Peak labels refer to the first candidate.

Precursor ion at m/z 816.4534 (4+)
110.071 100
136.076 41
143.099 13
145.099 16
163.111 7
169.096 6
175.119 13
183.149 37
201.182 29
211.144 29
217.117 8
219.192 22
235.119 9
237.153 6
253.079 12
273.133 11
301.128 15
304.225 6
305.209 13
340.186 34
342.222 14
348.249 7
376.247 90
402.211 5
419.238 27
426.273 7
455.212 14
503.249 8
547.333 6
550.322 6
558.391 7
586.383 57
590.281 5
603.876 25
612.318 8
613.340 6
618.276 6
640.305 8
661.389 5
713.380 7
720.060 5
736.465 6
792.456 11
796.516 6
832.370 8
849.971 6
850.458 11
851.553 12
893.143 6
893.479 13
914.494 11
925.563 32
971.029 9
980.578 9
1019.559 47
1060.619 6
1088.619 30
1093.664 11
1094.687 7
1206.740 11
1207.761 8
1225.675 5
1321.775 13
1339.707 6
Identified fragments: 175.119 is y1; 419.238 is y3; 426.273 is y4²⁺; 980.578 is y5; 1093.664 is y6; 547.333 is y6²⁺; 1206.740 is y7; 603.876 is y7²⁺; 1321.775 is y8; 661.389 is y8²⁺; 792.456 is y10²⁺; 849.971 is y11²⁺; 914.494 is y12²⁺; 971.029 is y13²⁺; 1019.559 is y14²⁺; 893.143 is y19³⁺; 376.247 is b1; 586.383 is b3; 796.516 is b5; 925.563 is b6; 1088.619 is b7; 1225.675 is b8; 613.340 is b8²⁺; 402.211 is y3-NH3; 348.249 is a1; 558.391 is a3; 183.149 is PL-CO internal; 211.144 is PL internal; 235.119 is HP internal; 273.133 is YH-CO internal; 301.128 is YH internal; 340.186 is PLE internal; 455.212 is PLED internal; 503.249 is PLEY internal; 550.322 is PLPLE internal; 618.276 is PLEDY internal; 640.305 is PLEYH internal; 713.380 is PLPLEY internal; 110.071 is Imm-H; 136.076 is Imm-Y; 305.209 is intact tag; 893.479 is y19³⁺+i
Sequences that fit:
  [iTRAQ8plex]-APLPLEYHPLEDYVDLLEK[iTRAQ8plex]PFR (0.99)
Mods: an iTRAQ 8-plex tag on the N-terminus and an iTRAQ 8-plex tag on K19; Chemical formula: C140[13C]14H236N34[15N]2O41; Theoretical neutral mass: 3261.7899 Da; Error: -1.7 ppm; Matched intensity: 79%; Bonds covered: 17 of 21; Residues whose order the peaks leave open: P2-L3, P4-L5, Y13-V14, P20-F21

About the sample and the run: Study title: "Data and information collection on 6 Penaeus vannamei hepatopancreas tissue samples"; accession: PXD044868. Material from Penaeus vannamei was analysed. Sample details: material: hepatopancreas; treatment: white spot syndrome virus infection; time: 12 h post infection. Enzymatic digestion was performed using trypsin. MS/MS acquired on Q Exactive HF.